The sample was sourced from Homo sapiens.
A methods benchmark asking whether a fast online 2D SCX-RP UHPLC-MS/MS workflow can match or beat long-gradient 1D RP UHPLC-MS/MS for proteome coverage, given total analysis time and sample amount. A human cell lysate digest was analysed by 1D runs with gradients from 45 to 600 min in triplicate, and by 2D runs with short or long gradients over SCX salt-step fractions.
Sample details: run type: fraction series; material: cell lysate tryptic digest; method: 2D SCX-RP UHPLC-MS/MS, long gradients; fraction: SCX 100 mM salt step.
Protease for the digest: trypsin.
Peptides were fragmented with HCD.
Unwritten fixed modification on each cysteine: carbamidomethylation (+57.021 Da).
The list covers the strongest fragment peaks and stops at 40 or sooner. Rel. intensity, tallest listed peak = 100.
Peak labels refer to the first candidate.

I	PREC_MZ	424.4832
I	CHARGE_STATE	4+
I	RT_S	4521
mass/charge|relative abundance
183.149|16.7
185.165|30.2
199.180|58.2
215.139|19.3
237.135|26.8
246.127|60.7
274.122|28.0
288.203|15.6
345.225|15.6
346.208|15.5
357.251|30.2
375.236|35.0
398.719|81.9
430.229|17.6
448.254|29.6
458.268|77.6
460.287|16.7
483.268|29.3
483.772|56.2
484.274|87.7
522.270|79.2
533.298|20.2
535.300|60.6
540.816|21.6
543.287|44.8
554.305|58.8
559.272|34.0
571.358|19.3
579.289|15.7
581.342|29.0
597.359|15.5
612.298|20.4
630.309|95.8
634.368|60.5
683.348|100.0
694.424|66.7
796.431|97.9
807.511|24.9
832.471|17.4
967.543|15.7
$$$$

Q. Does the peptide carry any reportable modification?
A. Yes. Reportable: deamidation on Q11.

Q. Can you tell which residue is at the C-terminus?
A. Lysine [K].

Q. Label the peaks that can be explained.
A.
ion	m/z
y6	683.35
y7	796.43
b6	630.31
y7²⁺	398.72
y5	554.31
y9²⁺	483.77
b5	559.27
y8²⁺	448.25
y4	483.27
b6-H2O	612.30
b4	430.23
y3	346.21

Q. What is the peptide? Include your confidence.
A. SKVDEAVAVLQ(+0.98)AHQAK [very strong, 99%]

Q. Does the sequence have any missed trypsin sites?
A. The missed-cleavage count is 1, with no cut after K2.

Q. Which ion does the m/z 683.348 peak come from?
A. m/z 683.348: y6, the last 6 residues (QAHQAK), charge 1+.

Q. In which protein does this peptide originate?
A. Polyadenylate-binding protein 1 (PABPC1, P11940), residues 605 to 620; number of other genes with the same peptide: 1.